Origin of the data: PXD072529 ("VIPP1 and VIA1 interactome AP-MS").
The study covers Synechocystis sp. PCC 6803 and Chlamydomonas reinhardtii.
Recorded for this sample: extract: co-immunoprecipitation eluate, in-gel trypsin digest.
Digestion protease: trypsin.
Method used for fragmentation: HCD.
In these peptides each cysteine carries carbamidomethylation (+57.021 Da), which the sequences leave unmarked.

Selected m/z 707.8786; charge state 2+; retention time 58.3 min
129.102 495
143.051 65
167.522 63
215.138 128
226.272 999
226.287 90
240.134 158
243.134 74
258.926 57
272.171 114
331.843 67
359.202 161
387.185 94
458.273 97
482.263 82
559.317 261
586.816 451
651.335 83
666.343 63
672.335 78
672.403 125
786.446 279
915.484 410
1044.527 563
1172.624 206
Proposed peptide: LEKEENITVSPR
Conf.: near certain
Modifications: none; Elemental formula: C60H103N17O22; Precursor error: -2.6 ppm; Bonds covered: 10 of 11; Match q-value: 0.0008; Source protein: Photosystem I reaction center subunit III, chloroplastic (PSAF, P12356); Location: 216-227; Protein's organism: Chlamydomonas reinhardtii; Observed mass: 1413.743 Da; Order not shown by the fragments: P11-R12
Fragment ions: 215.138 [a2], 243.134 [b2], 272.171 [y2], 359.202 [y3], 387.185 [int EKE], 458.273 [y4], 482.263 [b4-H2O], 559.317 [y5], 586.816 [y10++], 651.335 [y11++], 672.403 [y6], 786.446 [y7], 915.484 [y8], 1044.527 [y9], 1172.624 [y10]